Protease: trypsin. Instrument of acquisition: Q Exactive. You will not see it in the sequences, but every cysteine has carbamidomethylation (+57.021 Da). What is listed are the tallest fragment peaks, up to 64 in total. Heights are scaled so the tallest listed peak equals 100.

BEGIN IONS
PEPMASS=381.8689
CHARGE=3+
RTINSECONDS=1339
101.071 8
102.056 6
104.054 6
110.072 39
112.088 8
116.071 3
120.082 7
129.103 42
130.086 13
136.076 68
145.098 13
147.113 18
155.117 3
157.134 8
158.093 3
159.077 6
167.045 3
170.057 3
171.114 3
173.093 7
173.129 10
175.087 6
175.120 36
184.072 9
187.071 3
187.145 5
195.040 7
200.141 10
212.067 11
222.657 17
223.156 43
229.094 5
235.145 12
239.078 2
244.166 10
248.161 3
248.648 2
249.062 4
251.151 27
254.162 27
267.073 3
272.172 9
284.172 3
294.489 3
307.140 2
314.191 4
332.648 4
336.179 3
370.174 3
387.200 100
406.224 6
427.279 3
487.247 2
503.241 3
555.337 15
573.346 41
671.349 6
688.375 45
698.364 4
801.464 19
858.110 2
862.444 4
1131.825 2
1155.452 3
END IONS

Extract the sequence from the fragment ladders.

For the precursor at m/z 381.8689 in charge state 3+, the neutral mass is 1142.585 Da.

y-ion ladder, read starting at the C-terminus, from H2O plus a proton (19.018):
y1 175.120: +156.102 = R
y? 573.346: +398.226 = unidentified residues
y? 688.375: +115.029 = D
y? 801.464: +113.089 = L/I
End of the y ladder to MH+: 342.13 = unidentified residues

The steps fix (342.13 Da)LD(398.226 Da)R, where a mass stands for residues that they leave open. L = Leu or Ile.

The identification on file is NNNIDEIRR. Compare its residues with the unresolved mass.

342.13 = NNN (calculated 342.129)
398.226 = EIR (calculated 398.228)
Its calculated mass is 1142.579 Da, and the precursor gives 1142.585.

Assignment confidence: 99%
Peak labels: 102.056: E immonium | 112.088: R-NH3 immonium | 158.093: y(1)-NH3 | 175.120: y(1) | 212.067: b(2)-NH3 | 222.657: y(3)^2 | 229.094: b(2) | 314.191: y(2)-NH3 | 336.179: y(5)-NH3^2 | 427.279: y(3)-NH3 | 555.337: y(4)-H2O | 573.346: y(4) | 671.349: y(5)-NH3 | 688.375: y(5) | 801.464: y(6)